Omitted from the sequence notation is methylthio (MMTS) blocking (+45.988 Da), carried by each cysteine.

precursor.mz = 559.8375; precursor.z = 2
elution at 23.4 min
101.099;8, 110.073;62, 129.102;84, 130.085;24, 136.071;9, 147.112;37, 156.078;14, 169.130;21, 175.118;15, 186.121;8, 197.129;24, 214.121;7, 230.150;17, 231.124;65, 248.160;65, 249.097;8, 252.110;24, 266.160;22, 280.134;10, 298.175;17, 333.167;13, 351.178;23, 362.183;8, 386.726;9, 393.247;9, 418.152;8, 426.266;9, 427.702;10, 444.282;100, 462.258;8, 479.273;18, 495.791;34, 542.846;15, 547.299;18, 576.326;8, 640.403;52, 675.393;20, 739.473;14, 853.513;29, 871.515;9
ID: KHNVPVPVTK [secure]
Modified residues: none
Molecular formula: C51H87N15O13
Precursor mass error: -0.3 ppm
Bonds covered: 9 of 9
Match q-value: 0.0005
Order not fixed by the main ion series: none
Assignments:
101.099;8 ?, 110.073;62 immonium H, 129.102;84 y1-H2O, 130.085;24 y1-NH3, 136.071;9 ?, 147.112;37 y1, 156.078;14 ?, 169.130;21 ?, 175.118;15 ?, 186.121;8 ?, 197.129;24 VP internal, 214.121;7 NV internal, 230.150;17 y2-H2O, 231.124;65 ?, 248.160;65 y2, 249.097;8 ?, 252.110;24 HN internal, 266.160;22 b2, 280.134;10 ?, 298.175;17 PVT internal, 333.167;13 ?, 351.178;23 HNV internal, 362.183;8 ?, 386.726;9 b7^2, 393.247;9 VPVP internal, 418.152;8 ?, 426.266;9 y4-H2O, 427.702;10 ?, 444.282;100 y4, 462.258;8 ?, 479.273;18 b4, 495.791;34 y9^2, 542.846;15 ?, 547.299;18 ?, 576.326;8 b5, 640.403;52 y6, 675.393;20 b6, 739.473;14 y7, 853.513;29 y8, 871.515;9 b8

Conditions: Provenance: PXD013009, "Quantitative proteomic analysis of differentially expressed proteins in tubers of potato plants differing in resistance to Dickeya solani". The material is from Solanum tuberosum. The study compares tuber proteomes of potato cultivars and diploid Solanum hybrid clones that are highly resistant or susceptible to the soft-rot bacterium Dickeya solani. Tubers were wounded and inoculated with bacteria, mock-inoculated with water, or left intact, and sampled 8 hours later for label-free proteomics. Sample conditions: material: tuber tissue. The sample was digested using trypsin. Source instrument: Q Exactive.